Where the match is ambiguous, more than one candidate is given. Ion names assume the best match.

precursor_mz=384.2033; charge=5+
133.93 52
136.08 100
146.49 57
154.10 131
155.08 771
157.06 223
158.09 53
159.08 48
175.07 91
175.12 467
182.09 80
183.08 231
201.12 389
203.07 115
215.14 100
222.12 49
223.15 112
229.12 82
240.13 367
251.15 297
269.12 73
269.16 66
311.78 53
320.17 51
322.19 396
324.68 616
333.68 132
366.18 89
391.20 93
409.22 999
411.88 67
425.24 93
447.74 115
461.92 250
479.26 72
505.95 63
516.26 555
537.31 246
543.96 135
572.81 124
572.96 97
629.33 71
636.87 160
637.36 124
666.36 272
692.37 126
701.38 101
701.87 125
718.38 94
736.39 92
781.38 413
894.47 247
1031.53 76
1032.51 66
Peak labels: 175.12 -> y1 +R, 322.19 -> y2 +F, 409.22 -> y3 +S, 537.31 -> y4 +K, 269.16 -> y4^2+, 666.36 -> y5 +E, 333.68 -> y5^2+, 781.38 -> y6 +D, 391.20 -> y6^2+, 894.47 -> y7 +L, 447.74 -> y7^2+, 1031.53 -> y8 +H, 516.26 -> y8^2+, 572.81 -> y9^2+ +I, 701.38 -> y11^2+ +EK, 543.96 -> y13^3+ +DL, 572.96 -> y14^3+ +S, 158.09 -> y1-NH3, 324.68 -> y5-H2O^2+, 692.37 -> y11-H2O^2+, 182.09 -> b2-H2O, 183.08 -> b2-NH3, 269.12 -> b3-H2O, 159.08 -> int AS, 175.07 -> int SD-CO, 201.12 -> int DL-CO, 203.07 -> int SD, 223.15 -> int IH-CO, 229.12 -> int DL, 251.15 -> int IH, 366.18 -> int HLD, 479.26 -> int IHLD, 701.87 -> y11^2+ M+1
Best candidate: QASDLEKIHLDEKSFR isolated at M+1
Assignment confidence: 90%
Lower-ranked matches: none in contention
Modifications: none
Protein match: Transaldolase (TALDO1, P37837)
Protein positions: 280-295
Measured neutral mass: 1915.980 Da (M+1 peak)
Order not fixed by the main ion series: Q1-A2, D4-L5, E6-K7

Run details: The sample analysed here came from Homo sapiens. Recorded for this sample: clinical group: rheumatoid arthritis; material: CD4+ T cells; treatment: tocilizumab; time: 4 months; method: LC-MS/MS Q Exactive. Method used for fragmentation: HCD.